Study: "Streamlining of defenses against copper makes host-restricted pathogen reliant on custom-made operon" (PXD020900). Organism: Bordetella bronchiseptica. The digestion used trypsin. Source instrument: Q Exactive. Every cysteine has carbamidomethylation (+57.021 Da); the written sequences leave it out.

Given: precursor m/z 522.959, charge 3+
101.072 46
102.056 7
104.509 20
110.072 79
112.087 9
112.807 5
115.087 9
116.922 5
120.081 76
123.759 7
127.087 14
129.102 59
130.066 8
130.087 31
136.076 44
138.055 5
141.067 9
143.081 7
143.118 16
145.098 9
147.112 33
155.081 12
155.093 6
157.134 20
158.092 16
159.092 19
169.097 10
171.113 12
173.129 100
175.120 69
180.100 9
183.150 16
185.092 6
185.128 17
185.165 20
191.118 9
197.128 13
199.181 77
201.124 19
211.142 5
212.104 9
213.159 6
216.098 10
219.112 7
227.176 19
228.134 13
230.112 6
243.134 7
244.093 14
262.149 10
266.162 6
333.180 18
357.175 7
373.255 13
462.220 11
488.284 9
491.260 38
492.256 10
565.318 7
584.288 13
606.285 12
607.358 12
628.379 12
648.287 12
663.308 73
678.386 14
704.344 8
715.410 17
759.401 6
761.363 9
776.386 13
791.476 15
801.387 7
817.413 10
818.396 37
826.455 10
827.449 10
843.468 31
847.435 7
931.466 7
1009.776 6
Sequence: HKVELIAIGN(deam)GTASR (confidence 99%)
Modifications: deamidation on N10 | Chemical formula: C67H115N21O22 | Monoisotopic mass: 1565.8526 Da | Cleavages seen: 10 of 14 | From protein: Protein tex (tex, A0ABR4RHD6) | Taxon: Bordetella bronchiseptica | Observed mass: 1565.855 Da
Assignments: immonium H 110.07, y7 663.31, y1 175.12, y5 491.26, y14²⁺ 715.41, y1-NH3 158.09, b7 791.48, y8 776.39, b5 607.36, y6 606.29, y2 262.15, internal-GTA-H2O 212.10, immonium R-NH3 112.09, y9 847.44, immonium E 102.06, internal-AIGN(deam) 357.18, internal-GTA 230.11, b2 266.16